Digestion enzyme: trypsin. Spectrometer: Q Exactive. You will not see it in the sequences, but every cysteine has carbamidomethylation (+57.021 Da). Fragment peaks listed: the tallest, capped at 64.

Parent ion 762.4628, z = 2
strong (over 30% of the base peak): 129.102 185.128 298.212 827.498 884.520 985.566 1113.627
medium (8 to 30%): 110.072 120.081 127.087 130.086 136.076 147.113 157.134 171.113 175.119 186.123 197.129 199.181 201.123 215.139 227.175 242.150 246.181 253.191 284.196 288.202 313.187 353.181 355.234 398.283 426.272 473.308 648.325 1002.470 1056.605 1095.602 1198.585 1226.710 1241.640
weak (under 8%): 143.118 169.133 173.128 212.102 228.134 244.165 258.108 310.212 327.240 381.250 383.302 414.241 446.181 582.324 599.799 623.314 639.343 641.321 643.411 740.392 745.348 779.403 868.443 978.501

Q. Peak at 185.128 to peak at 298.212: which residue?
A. The difference is 113.084, which corresponds to leucine or isoleucine (L/I), residue mass 113.084.

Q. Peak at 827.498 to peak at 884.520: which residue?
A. The interval measures 57.022 and matches glycine (G), residue mass 57.021.

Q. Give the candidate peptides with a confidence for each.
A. IALLGATGPSGLQVVK, firm

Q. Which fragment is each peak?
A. y1-H2O at 129.102 | y1-NH3 at 130.086 | int. LG-CO at 143.118 | y1 at 147.113 | a2 at 157.134 | int. LG at 171.113 | b2 at 185.128 | int. LL-CO at 199.181 | int. LL at 227.175 | int. QV at 228.134 | int. LQ at 242.150 | y2 at 246.181 | int. LLG at 284.196 | b3 at 298.212 | y3-H2O at 327.240 | int. ALLG at 355.234 | y4 at 473.308 | int. PSGLQV at 582.324 | y6 at 643.411 | y8 at 827.498 | y9 at 884.520 | y10 at 985.566 | y11 at 1056.605 | y12 at 1113.627 | y13 at 1226.710

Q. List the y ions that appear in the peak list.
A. y1, y2, y4, y6, y8, y9, y10, y11, y12 and y13.

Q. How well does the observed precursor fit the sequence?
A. The deviation from the calculated m/z of 762.4614 is +1.8 ppm.